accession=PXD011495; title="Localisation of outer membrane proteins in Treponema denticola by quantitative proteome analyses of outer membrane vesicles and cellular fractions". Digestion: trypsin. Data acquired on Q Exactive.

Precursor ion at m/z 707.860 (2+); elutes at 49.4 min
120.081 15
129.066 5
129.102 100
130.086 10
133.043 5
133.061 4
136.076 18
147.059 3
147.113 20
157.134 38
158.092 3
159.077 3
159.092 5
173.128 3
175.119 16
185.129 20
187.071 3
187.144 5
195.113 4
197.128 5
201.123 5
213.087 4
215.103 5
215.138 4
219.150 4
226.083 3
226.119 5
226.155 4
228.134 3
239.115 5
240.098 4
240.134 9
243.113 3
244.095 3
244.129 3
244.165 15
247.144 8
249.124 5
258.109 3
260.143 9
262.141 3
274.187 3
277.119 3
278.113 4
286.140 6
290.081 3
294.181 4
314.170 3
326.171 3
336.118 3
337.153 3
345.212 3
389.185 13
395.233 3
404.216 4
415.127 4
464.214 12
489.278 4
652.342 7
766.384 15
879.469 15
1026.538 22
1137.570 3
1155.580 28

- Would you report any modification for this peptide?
  Negative.

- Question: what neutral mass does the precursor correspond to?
  Applying (m/z − 1.00728) × 2 yields 1413.705 Da.

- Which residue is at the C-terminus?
  Arginine (R)

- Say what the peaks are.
  120.081 = immonium F | 136.076 = immonium Y | 158.092 = y1-NH3 | 175.119 = y1 | 243.113 = b2-NH3 | 260.143 = b2 | 274.187 = y2 | 389.185 = b3 | 489.278 = y4 | 652.342 = y5 | 766.384 = y6 | 879.469 = y7 | 1026.538 = y8 | 1137.570 = y9-H2O | 1155.580 = y9

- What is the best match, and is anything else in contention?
  MKEFLNYNTVR
Confidence: near certain, 99%

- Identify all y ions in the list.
  y1, y2, y4, y5, y6, y7, y8 and y9.

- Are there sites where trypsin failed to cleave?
  Missed cleavages: 1; C-terminal to K2.

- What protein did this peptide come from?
  Phosphoribosyl transferase domain protein (TDE_1545, Q73MG3), residues 1 to 11.

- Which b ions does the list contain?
  b2 and b3.